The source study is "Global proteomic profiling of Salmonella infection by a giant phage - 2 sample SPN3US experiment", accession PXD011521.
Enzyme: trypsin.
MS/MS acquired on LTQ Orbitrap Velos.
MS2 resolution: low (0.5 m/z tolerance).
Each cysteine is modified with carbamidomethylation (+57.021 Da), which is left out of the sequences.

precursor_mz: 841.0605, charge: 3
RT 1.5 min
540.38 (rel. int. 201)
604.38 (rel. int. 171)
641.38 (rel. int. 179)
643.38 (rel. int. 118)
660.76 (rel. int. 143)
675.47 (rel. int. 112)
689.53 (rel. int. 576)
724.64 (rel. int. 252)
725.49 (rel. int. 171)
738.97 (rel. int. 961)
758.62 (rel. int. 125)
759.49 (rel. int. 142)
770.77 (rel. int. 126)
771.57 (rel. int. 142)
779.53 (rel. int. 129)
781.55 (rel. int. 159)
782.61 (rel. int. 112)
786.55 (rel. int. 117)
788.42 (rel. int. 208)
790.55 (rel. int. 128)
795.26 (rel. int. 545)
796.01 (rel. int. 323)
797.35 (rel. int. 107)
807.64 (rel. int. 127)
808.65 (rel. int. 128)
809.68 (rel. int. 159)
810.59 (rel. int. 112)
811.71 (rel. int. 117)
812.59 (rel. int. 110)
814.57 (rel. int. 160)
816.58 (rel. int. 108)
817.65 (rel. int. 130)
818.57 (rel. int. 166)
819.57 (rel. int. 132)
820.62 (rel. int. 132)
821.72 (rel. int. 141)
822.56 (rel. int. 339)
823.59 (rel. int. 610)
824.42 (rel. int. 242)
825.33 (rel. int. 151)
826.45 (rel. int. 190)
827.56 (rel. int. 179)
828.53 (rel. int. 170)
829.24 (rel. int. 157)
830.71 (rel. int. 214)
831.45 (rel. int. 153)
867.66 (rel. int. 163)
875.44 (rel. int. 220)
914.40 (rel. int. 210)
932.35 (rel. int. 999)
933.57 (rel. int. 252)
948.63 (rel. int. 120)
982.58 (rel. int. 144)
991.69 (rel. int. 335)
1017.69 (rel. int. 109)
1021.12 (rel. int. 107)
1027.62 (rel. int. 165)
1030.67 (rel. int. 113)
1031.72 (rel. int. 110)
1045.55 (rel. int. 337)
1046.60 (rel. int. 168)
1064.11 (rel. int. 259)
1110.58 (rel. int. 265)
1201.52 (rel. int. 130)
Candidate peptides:
1. [+26.0157]-YRYEQDDNPLGVIGSFTYTEK	more likely than not
Annotated peaks:
m/z 540.38: y(4)
m/z 604.38: b(9)^2
m/z 641.38: y(5)
m/z 660.76: b(10)^2
m/z 689.53: b(11)^2
m/z 738.97: b(12)^2
m/z 788.42: y(6)
m/z 795.26: b(13)^2
m/z 867.66: b(15)^2
m/z 875.44: y(7)
m/z 932.35: y(8)
m/z 991.69: b(17)^2
m/z 1045.55: y(9)
m/z 1046.60: y(9) iso1
m/z 1110.58: b(8)